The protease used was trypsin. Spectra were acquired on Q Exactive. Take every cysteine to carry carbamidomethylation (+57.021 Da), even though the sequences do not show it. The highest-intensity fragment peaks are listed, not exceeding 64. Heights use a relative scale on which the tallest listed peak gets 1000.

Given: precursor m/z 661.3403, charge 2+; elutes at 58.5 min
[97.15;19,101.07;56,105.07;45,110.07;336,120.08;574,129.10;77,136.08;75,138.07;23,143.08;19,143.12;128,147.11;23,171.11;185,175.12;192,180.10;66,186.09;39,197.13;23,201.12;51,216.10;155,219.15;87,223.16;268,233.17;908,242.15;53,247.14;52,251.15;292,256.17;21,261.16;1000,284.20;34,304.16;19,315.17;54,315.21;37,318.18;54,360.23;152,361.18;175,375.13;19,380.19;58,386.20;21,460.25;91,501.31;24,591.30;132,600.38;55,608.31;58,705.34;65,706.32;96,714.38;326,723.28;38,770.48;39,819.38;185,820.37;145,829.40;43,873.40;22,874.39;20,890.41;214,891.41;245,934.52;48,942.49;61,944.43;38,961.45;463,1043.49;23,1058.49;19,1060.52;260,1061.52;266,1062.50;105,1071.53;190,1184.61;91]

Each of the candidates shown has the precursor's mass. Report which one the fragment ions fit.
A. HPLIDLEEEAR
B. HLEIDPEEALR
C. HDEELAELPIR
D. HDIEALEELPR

B: HLEIDPEEALR. Matching b and y ions: 2 for A, 9 for B, 2 for C and 2 for D.

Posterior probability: 0.95
Matched peaks: 175.12 [y1]; 714.38 [y6]; 829.40 [y7]; 942.49 [y8]; 1071.53 [y9]; 1184.61 [y10]; 251.15 [b2]; 380.19 [b3]; 608.31 [b5]; 223.16 [a2]; 110.07 [immonium H]
Another precursor seems to contribute: LFVAANNMVGER (2+, m/z 660.84): 261.16 [b2]; 304.16 [y2]; 360.23 [b3]; 361.18 [y3]; 460.25 [y4]; 591.30 [y5]; 705.34 [y6]; 819.38 [y7]; 890.41 [y8]; 961.45 [y9]; 1060.52 [y10]